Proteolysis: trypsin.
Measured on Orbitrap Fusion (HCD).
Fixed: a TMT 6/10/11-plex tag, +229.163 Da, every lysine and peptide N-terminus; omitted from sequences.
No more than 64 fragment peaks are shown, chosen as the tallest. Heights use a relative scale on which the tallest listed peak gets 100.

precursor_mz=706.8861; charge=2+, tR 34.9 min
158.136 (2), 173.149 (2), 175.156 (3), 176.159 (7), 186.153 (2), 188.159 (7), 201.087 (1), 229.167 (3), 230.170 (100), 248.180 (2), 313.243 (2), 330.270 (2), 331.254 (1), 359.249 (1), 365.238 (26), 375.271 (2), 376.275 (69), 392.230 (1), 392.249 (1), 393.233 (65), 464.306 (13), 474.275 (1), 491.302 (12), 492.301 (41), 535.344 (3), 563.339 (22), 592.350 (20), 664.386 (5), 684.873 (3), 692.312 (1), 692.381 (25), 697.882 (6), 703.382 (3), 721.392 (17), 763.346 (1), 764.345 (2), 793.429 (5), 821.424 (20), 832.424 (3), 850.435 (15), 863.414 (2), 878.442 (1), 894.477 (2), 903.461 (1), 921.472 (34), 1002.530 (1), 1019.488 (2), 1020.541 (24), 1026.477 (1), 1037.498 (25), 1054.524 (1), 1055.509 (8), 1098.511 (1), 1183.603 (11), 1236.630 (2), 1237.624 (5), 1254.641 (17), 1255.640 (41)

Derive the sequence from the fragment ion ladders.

Precursor: m/z 706.8861; charge: 2+; neutral mass: 1411.758 Da.

Take water plus a proton (19.018) as the start and read the y series from the C-terminus:
y1 376.275: +357.257 = K(+229.16)
y2 491.302: +115.027 = D
y3 592.350: +101.048 = T
y4 721.392: +129.042 = E
y5 850.435: +129.043 = E
y6 921.472: +71.037 = A
y7 1020.541: +99.069 = V
Delta mass, final y ion to intact peptide (MH+): 392.22 = Y with the terminal +229.16

The b series is read from the N-terminus and starts from a proton (1.007):
b1 393.233: +392.226 = Y with the terminal +229.16
b2 492.301: +99.068 = V
b3 563.339: +71.038 = A
b4 692.381: +129.042 = E
b5 821.424: +129.043 = E
b7 1037.498: +216.074 = a gap that could be C + L/I, or D + T, or E + S
What remains between the final b ion and the whole peptide (MH+, less water)? 357.26 = K(+229.16)

Assigned peptide YVAEETDK, theoretical mass 1411.760 Da.

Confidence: near certain, 99%
Matched peaks:
internal AE: 201.087
cleaved tag: 230.170
y1-NH3: 359.249
a1: 365.238
y1: 376.275
b1: 393.233
a2: 464.306
y2-NH3: 474.275
y2: 491.302
b2: 492.301
a3: 535.344
b3: 563.339
y3: 592.350
a4: 664.386
b4: 692.381
p-H2O(2+): 697.882
y4-H2O: 703.382
y4: 721.392
a5: 793.429
b5: 821.424
y5-H2O: 832.424
y5: 850.435
y6-H2O: 903.461
y6: 921.472
y7-H2O: 1002.530
b7-H2O: 1019.488
y7: 1020.541
b7: 1037.498